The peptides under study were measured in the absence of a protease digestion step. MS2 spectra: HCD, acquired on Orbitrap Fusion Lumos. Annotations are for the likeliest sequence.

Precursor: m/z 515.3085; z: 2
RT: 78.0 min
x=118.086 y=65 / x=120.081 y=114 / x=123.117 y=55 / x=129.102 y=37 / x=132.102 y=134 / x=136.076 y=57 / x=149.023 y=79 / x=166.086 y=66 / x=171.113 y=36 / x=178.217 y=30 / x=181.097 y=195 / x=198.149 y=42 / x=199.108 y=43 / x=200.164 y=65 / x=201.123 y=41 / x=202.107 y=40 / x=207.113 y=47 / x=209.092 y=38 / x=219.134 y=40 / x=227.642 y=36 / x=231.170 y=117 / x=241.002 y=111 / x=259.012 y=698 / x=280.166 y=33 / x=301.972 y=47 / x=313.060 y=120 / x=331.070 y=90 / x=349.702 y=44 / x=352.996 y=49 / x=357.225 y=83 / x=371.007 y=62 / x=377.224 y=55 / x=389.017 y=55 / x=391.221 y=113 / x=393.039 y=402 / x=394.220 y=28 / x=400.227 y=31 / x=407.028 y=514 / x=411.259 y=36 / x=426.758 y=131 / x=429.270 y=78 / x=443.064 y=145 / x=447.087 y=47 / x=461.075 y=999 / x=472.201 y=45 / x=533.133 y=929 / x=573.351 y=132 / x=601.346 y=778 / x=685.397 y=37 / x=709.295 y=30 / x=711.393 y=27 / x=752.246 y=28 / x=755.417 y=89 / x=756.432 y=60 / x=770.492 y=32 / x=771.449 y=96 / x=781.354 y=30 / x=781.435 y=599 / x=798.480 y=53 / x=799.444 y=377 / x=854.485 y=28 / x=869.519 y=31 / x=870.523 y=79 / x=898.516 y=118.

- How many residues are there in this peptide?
  Number of residues: 9.

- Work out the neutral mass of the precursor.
  Using (m/z − 1.00728) × 2, the mass is 1028.602 Da.

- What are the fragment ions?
  y1 +L 132.102
y2 +V 231.170
y4 +PT 429.270
b3 +RSL 357.225
b4++ +P 227.642
b5 +F 601.346
b6++ +P 349.702
b7 +T 799.444
b7++ 400.227
b8 +V 898.516
y4-H2O 411.259
b7-H2O 781.435
b7-H2O++ 391.221
a5 573.351
a7 771.449
a8 870.523
imm(F) 120.081

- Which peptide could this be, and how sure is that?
  #1 RSLPFPTVL (99%)

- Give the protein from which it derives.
  Carabin (TBC1D10C, Q8IV04), residues 262 to 270.